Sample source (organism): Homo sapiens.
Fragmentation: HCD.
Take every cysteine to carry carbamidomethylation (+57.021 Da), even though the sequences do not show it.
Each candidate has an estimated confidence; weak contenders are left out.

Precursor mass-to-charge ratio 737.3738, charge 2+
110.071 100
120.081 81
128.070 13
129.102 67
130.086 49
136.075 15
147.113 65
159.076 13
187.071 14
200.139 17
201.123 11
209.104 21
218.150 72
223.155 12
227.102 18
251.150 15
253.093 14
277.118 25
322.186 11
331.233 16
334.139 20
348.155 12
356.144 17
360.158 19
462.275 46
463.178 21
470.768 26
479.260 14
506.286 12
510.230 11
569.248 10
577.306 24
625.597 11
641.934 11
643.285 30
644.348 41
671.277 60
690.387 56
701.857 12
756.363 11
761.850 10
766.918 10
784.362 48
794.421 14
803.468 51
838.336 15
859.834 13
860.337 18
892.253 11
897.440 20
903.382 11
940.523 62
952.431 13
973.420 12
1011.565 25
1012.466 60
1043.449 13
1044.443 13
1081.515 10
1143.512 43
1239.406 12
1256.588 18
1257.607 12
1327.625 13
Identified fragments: 147.113 [y1 +K], 218.150 [y2 +A], 331.233 [y3 +L], 462.275 [y4 +M], 577.306 [y5 +D], 690.387 [y6 +I], 803.468 [y7 +I], 940.523 [y8 +H], 470.768 [y8^2], 1011.565 [y9 +A], 506.286 [y9^2], 644.348 [y11^2 +FE], 701.857 [y12^2 +D], 187.071 [b2 +AD], 334.139 [b3 +F], 463.178 [b4 +E], 671.277 [b6 +AH], 784.362 [b7 +I], 897.440 [b8 +I], 1012.466 [b9 +D], 1143.512 [b10 +M], 1256.588 [b11 +L], 1327.625 [b12 +A], 129.102 [y1-H2O], 130.086 [y1-NH3], 200.139 [y2-H2O], 201.123 [y2-NH3], 159.076 [a2], 643.285 [a6], 756.363 [a7], 209.104 [AH internal], 223.155 [HI-CO internal], 251.150 [HI internal], 277.118 [FE internal], 322.186 [AHI internal], 348.155 [FEA internal], 360.158 [IDM internal], 479.260 [HIID internal], 110.071 [Imm-H], 120.081 [Imm-F]
Putative peptide: ADFEAHIIDMLAK, probability 99%
Error: -0.2 ppm; Share of listed intensity explained: 81%; Bond coverage: 12 of 12; Protein: CMP-N-acetylneuraminate-beta-galactosamide-alpha-2,3-sialyltransferase 2 (ST3GAL2, Q16842); Precursor neutral mass: 1472.733 Da